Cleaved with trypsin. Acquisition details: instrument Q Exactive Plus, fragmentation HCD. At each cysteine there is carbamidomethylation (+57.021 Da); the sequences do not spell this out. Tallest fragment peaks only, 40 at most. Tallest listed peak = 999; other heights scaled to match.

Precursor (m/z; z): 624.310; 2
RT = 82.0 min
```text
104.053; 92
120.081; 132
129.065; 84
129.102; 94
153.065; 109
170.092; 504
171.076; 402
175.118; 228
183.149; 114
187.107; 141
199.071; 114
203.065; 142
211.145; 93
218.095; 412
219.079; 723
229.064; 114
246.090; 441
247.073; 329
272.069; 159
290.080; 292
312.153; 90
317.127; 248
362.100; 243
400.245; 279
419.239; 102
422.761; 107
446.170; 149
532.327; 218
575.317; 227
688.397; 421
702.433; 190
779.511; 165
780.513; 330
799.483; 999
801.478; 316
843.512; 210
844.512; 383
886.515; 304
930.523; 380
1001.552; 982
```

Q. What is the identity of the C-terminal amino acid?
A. Arginine, i.e. R.

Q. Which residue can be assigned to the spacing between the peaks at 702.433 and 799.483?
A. Observed difference: 97.050. Matching residue: proline (P). Residue mass: 97.053.

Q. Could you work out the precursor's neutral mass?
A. Computed: 1246.605 Da. Method: (m/z − 1.00728) × 2.

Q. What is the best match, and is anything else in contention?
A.
1) DMDSPGIIMLR	near certain

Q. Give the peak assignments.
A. 104.053 -> Imm-M, 175.118 -> y1, 203.065 -> internal DS, 219.079 -> a2, 229.064 -> b2-H2O, 247.073 -> b2, 362.100 -> b3, 400.245 -> y7^2+, 419.239 -> y3, 532.327 -> y4, 702.433 -> y6, 799.483 -> y7, 886.515 -> y8, 1001.552 -> y9

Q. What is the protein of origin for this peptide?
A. J domain-containing protein (AXG93_285s1490, A0A176VRN1), residues 264 to 274 (shared; other genes: 1).

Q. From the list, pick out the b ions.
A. b2 and b3.